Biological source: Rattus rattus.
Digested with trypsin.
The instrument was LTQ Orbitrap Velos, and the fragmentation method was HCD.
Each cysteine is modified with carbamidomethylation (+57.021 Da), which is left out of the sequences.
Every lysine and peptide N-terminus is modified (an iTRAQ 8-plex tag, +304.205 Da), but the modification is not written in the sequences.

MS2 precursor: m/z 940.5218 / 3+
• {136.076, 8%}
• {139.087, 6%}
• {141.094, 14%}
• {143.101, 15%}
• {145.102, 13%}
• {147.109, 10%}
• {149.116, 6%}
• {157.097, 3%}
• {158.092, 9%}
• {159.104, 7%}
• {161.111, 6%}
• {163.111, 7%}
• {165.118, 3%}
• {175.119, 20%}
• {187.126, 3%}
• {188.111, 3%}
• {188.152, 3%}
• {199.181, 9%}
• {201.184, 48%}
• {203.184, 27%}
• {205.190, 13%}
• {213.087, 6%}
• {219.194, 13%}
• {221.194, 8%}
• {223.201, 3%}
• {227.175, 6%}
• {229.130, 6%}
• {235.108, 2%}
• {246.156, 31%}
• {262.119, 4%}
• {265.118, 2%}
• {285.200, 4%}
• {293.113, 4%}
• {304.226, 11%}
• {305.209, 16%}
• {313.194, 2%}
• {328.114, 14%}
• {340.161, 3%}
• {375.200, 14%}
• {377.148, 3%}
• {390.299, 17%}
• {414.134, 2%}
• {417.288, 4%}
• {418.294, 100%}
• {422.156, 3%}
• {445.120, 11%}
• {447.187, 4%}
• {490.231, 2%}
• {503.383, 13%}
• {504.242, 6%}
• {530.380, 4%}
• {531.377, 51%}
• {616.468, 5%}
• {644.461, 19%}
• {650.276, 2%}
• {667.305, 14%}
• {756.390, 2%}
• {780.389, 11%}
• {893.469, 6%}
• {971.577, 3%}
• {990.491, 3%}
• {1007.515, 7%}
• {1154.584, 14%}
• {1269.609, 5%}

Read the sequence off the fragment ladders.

With a charge of 3+, the precursor at m/z 940.5218 amounts to 2818.544 Da as a neutral molecule.

y ions read from the C-terminal end; the starting point is water plus a proton (19.018):
y1 175.119: +156.101 = R
y2 246.156: +71.037 = A
y3 375.200: +129.044 = E
y4 504.242: +129.042 = E
y5 667.305: +163.063 = Y
y6 780.389: +113.084 = L/I
y7 893.469: +113.080 = L/I
y8 1007.515: +114.046 = N
y9 1154.584: +147.069 = F
y10 1269.609: +115.025 = D
Remaining mass between the last y ion and MH+: 1549.94 = an unresolved gap

In the b series, reading runs from the N-terminus and begins at a proton (1.007):
b1 418.294: +417.287 = L/I with the terminal +304.21
b2 531.377: +113.083 = L/I
b3 644.461: +113.084 = L/I
b(n) 971.577: +327.116 = an unresolved gap

Given the precursor mass, the b ion at 971.577 and the y ion at 1269.609 break bonds that are 579.37 apart: a gap consistent with F + K(+304.21)

That gives LLL{327.116}{579.37}DFNLLYEEAR; these steps do not settle the rest. Any L could be I.

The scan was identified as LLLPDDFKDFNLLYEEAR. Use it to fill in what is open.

- PDD: calculated 327.107, observed 327.116
- FK[iTRAQ8plex]: calculated 579.369, observed 579.37
The peptide's calculated mass is 2818.537 Da.

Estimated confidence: 99%
Explained peaks: immonium Y 136.08, y1-NH3 158.09, y1 175.12, int LL-CO 199.18, int PD 213.09, int LL 227.18, y2-NH3 229.13, y2 246.16, int FN 262.12, int YE-CO 265.12, int YE 293.11, cleaved tag 305.21, int PDD 328.11, y3 375.20, int DFN 377.15, a1 390.30, b1 418.29, int YEE 422.16, int DFNL 490.23, a2 503.38, y4 504.24, b2 531.38, a3 616.47, b3 644.46, y5-NH3 650.28, y5 667.31, y6 780.39, y7 893.47, b6 971.58, y8-NH3 990.49, y8 1007.52, y9 1154.58, y10 1269.61